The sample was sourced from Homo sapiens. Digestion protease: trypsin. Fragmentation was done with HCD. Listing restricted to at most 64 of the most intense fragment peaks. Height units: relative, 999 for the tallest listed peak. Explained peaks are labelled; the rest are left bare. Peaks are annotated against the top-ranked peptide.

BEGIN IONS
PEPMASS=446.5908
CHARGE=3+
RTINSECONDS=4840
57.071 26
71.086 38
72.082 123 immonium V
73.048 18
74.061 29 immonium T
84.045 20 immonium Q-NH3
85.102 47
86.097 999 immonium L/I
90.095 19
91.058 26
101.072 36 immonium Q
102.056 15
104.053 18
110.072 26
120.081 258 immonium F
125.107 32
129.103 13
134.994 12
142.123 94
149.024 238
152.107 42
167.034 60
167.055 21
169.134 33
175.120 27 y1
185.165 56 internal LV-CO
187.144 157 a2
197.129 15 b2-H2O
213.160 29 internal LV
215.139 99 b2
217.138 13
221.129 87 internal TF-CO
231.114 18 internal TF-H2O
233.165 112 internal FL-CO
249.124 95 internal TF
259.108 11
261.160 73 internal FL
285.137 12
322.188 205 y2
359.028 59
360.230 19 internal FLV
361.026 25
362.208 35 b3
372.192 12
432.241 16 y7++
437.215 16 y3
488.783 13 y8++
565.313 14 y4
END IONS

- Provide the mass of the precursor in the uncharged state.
  1336.751 Da, from (m/z − 1.00728) × 3.

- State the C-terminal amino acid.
  Arginine, R.

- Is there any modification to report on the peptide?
  Modifications to report: none.

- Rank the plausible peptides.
  1. LTFLVAQKDFR (near certain)

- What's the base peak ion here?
  m/z: 86.097 | Ion: immonium L/I | Description: the immonium ion of leucine or isoleucine

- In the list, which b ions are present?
  b2 and b3.